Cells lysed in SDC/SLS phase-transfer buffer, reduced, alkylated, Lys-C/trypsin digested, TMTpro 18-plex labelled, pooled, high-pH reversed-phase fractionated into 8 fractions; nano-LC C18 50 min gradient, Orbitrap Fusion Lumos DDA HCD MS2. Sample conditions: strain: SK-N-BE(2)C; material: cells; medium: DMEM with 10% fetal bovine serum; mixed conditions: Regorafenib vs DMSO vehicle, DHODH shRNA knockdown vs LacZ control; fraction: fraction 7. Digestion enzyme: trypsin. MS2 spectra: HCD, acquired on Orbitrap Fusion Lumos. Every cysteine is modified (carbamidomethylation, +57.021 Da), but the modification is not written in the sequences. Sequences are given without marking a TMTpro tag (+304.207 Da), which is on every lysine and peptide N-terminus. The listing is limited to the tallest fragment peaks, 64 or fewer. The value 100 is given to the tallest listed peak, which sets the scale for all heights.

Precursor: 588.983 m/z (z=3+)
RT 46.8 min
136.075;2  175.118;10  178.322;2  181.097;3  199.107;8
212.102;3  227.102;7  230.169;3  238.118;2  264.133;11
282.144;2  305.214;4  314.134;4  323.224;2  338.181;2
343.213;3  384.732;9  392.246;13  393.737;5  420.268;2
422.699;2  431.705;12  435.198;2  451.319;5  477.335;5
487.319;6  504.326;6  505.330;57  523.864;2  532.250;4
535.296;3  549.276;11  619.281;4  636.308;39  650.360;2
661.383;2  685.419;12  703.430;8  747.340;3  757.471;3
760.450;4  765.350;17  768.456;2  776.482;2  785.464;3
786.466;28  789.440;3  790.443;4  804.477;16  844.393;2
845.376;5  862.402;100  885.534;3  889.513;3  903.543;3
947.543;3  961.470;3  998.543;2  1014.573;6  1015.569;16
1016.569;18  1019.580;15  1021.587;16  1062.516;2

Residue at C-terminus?
R = arginine.

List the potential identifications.
* SLPTTVPESPNYR, 99%

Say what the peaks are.
175.118,y1 +R
338.181,y2 +Y
549.276,y4 +PN
636.308,y5 +S
765.350,y6 +E
862.402,y7 +P
431.705,y7^2
961.470,y8 +V
1062.516,y9 +T
392.246,b1 +S
505.330,b2 +L
703.430,b4 +PT
804.477,b5 +T
903.543,b6 +V
435.198,y3-NH3
532.250,y4-NH3
619.281,y5-NH3
747.340,y6-H2O
844.393,y7-H2O
845.376,y7-NH3
422.699,y7-H2O^2
487.319,b2-H2O
685.419,b4-H2O
786.466,b5-H2O
885.534,b6-H2O
477.335,a2
776.482,a5
181.097,internal-PT-H2O
199.107,internal-PT
212.102,internal-PN
227.102,internal-PE
314.134,internal-PES
136.075,imm. Y
305.214,whole tag